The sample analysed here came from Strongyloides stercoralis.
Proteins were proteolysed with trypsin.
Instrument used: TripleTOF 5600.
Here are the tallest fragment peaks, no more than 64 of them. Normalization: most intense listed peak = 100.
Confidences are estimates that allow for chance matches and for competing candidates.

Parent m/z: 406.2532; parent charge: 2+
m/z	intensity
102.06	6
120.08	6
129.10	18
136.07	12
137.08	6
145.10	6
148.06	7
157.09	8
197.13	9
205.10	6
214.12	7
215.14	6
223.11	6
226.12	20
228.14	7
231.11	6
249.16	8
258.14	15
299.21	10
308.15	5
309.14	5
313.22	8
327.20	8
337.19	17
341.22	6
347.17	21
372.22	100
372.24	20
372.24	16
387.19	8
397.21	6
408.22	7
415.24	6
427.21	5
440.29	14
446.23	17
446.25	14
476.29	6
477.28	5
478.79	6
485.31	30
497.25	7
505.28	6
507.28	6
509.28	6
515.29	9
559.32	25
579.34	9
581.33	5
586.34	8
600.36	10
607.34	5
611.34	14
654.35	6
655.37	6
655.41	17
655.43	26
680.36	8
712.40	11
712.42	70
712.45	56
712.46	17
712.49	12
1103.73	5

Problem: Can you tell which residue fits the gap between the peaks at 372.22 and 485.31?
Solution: The gap is 113.09, which matches leucine or isoleucine (L/I), residue mass 113.08.

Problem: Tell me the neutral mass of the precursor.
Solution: The value is 810.492 Da, the product of (m/z − 1.00728) and 2.

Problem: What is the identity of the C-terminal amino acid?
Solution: That is lysine (K).

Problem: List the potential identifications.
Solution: VGGLIPQK (fairly confident, 90%)

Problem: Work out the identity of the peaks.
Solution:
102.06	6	none
120.08	6	none
129.10	18	a2
136.07	12	none
137.08	6	none
145.10	6	none
148.06	7	none
157.09	8	b2
197.13	9	none
205.10	6	none
214.12	7	b3
215.14	6	none
223.11	6	none
226.12	20	none
228.14	7	none
231.11	6	none
249.16	8	none
258.14	15	y2-NH3
299.21	10	a4
308.15	5	none
309.14	5	none
313.22	8	none
327.20	8	b4
337.19	17	none
341.22	6	none
347.17	21	none
372.22	100	y3
372.24	20	none
372.24	16	none
387.19	8	none
397.21	6	none
408.22	7	none
415.24	6	none
427.21	5	none
440.29	14	b5
446.23	17	none
446.25	14	none
476.29	6	none
477.28	5	none
478.79	6	none
485.31	30	y4
497.25	7	none
505.28	6	none
507.28	6	none
509.28	6	none
515.29	9	none
559.32	25	none
579.34	9	none
581.33	5	none
586.34	8	none
600.36	10	none
607.34	5	none
611.34	14	none
654.35	6	none
655.37	6	none
655.41	17	y6
655.43	26	none
680.36	8	none
712.40	11	none
712.42	70	y7
712.45	56	none
712.46	17	none
712.49	12	none
1103.73	5	none

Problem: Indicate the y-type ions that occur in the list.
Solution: y3, y4, y6 and y7.

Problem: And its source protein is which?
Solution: non-specific serine/threonine protein kinase (A0AAF5DPU1), residues 5407 to 5414 (not unique: other genes encoding it, 2).

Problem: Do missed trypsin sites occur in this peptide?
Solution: No site was missed.